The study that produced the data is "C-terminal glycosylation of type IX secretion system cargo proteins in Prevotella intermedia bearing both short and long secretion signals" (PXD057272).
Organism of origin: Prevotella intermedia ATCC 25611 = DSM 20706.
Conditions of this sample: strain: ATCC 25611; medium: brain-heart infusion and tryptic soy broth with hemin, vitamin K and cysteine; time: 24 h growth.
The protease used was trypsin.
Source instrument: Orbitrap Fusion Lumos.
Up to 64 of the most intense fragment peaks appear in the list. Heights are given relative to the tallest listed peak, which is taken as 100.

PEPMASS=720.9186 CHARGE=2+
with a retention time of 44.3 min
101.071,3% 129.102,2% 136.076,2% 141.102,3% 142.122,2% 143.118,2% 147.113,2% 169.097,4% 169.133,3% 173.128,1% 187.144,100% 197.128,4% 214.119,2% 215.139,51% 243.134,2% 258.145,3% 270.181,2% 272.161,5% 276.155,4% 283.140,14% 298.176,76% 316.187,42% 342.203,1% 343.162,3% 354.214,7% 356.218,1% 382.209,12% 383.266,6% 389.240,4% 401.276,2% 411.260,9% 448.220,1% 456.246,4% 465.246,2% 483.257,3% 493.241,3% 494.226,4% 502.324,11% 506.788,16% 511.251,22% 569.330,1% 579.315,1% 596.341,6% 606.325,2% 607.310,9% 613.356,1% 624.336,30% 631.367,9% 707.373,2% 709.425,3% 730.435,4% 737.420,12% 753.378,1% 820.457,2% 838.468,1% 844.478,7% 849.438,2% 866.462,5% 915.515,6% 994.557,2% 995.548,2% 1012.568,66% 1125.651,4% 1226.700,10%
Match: TITIPANVELIEK (99%)
Mods: none
Theoretical neutral mass: 1439.8235 Da
Precursor mass error: -0.6 ppm
Bonds covered: 11 of 12
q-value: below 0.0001
Protein's organism: Prevotella intermedia
Observed mass: 1439.823 Da
Stretches of unproven order: T1-I2
Fragment assignments: 147.11 = y1 +K, 276.16 = y2 +E, 389.24 = y3 +I, 502.32 = y4 +L, 631.37 = y5 +E, 730.44 = y6 +V, 844.48 = y7 +N, 915.52 = y8 +A, 1012.57 = y9 +P, 506.79 = y9++, 1125.65 = y10 +I, 1226.70 = y11 +T, 215.14 = b2 +TI, 316.19 = b3 +T, 129.10 = y1-H2O, 258.15 = y2-H2O, 613.36 = y5-H2O, 994.56 = y9-H2O, 995.55 = y9-NH3, 197.13 = b2-H2O, 298.18 = b3-H2O, 411.26 = b4-H2O, 187.14 = a2, 141.10 = internal-PA-CO, 169.10 = internal-PA, 214.12 = internal-NV, 243.13 = internal-EL, 283.14 = internal-PAN, 342.20 = internal-VEL, 343.16 = internal-NVE, 356.22 = internal-ELI, 382.21 = internal-PANV, 456.25 = internal-NVEL, 511.25 = internal-PANVE, 624.34 = internal-PANVEL